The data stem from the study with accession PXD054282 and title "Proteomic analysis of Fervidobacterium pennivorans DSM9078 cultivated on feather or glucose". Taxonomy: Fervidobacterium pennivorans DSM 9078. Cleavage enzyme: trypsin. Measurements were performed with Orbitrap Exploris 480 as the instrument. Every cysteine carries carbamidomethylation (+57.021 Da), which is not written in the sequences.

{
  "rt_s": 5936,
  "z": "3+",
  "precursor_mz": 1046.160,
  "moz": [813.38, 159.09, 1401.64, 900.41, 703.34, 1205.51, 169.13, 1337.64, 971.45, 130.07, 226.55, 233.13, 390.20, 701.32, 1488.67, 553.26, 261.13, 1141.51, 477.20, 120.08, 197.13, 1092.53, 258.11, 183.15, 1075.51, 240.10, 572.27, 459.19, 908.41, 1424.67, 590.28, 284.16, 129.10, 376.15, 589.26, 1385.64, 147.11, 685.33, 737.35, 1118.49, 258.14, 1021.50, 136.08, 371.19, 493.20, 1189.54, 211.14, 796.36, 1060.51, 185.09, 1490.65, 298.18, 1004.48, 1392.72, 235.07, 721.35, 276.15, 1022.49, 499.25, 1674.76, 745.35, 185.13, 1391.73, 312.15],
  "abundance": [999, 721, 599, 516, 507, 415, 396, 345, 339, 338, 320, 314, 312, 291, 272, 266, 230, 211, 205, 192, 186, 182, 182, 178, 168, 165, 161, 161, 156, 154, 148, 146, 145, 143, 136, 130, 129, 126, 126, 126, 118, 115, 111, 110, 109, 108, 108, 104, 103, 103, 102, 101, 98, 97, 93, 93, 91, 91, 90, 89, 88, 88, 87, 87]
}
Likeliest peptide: M[Oxidation]IDTLFNGLAIEQWSPVSM[Oxidation]ASPYYNEK
Confidence: 0.99
Formula: C141H210N32O45S2 | Monoisotopic mass: 3135.4569 Da | Explained intensity: 76% | Backbone bonds with an ion: 20 of 26 | Precursor neutral mass: 3135.458 Da | Residues whose order the peaks leave open: M1-I2, N7-G8, I11-Q13, P16-V17, P22-Y23
Marked peaks: 147.11 = y1+ +K; 276.15 = y2+ +E; 390.20 = y3+ +N; 553.26 = y4+ +Y; 813.38 = y6+ +PY; 900.41 = y7+ +S; 971.45 = y8+ +A; 1118.49 = y9+ +M[Oxidation]; 1205.51 = y10+ +S; 1401.64 = y12+ +PV; 701.32 = y12++; 1488.67 = y13+ +S; 1674.76 = y14+ +W; 261.13 = b2+ +M[Oxidation]I; 376.15 = b3+ +D; 477.20 = b4+ +T; 590.28 = b5+ +L; 737.35 = b6+ +F; 908.41 = b8+ +NG; 1021.50 = b9+ +L; 1092.53 = b10+ +A; 129.10 = y1-H2O+; 258.14 = y2-H2O+; 796.36 = y6-NH3+; 1141.51 = y10-CH4SO+; 1337.64 = y12-CH4SO+; 1424.67 = y13-CH4SO+; 197.13 = b2-CH4SO+; 312.15 = b3-CH4SO+; 459.19 = b4-H2O+; 572.27 = b5-H2O+; 1004.48 = b9-NH3+; 1075.51 = b10-NH3+; 233.13 = a2+; 185.09 = int. SP; 185.13 = int. LA; 235.07 = int. SM[Oxidation]; 240.10 = int. EQ-H2O; 258.11 = int. EQ; 284.16 = int. SPV; 371.19 = int. IEQ; 589.26 = int. PVSM[Oxidation]AS; 120.08 = imm. F; 136.08 = imm. Y; 159.09 = imm. W